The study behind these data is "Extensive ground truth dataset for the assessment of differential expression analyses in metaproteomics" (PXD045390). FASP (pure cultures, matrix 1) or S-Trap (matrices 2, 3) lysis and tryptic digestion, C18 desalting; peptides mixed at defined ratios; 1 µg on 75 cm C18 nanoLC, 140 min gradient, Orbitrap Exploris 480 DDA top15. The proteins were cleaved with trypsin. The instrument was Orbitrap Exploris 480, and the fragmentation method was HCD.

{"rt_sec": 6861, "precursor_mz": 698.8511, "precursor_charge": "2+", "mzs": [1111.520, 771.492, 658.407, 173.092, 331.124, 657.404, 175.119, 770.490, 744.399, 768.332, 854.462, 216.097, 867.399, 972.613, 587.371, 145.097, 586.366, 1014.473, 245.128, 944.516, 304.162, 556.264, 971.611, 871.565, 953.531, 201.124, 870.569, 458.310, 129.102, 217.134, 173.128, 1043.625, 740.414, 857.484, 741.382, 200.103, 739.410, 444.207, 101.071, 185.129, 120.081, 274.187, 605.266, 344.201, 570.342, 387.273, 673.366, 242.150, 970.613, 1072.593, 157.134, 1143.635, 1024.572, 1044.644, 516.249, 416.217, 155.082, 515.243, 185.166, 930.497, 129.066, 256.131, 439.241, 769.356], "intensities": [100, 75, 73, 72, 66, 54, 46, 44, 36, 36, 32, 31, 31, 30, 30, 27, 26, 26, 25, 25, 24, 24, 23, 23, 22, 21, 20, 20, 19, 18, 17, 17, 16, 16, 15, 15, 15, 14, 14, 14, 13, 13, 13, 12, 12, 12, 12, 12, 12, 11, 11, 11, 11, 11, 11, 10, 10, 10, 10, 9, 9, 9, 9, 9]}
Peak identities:
mz,ion
120.081,imm F
145.097,a_2
155.082,b_2-H2O
173.092,b_2
175.119,y_1
304.162,y_2
556.264,y_8++
605.266,y_4
768.332,y_5
867.399,y_6
1014.473,y_7
1111.520,y_8
Candidates, best first:
1. TALPFVYWDER - 99%
Molecular formula: C67H93N15O18 | Calculated monoisotopic mass: 1395.6823 Da | Mass error: +3.8 ppm | Bonds covered: 8 of 10 | Precursor neutral mass: 1395.688 Da | Stretches of unproven order: T1-A2, W8-D9
Probably co-isolated: KPEVDATLVAQSIAQQLER, charge 3, m/z 699.38; its peaks: y_5 673.366, b_7 741.382, y_6 744.399, b_8 854.462, y_7 857.484, y_8 944.516, b_9 953.531, b_10 1024.572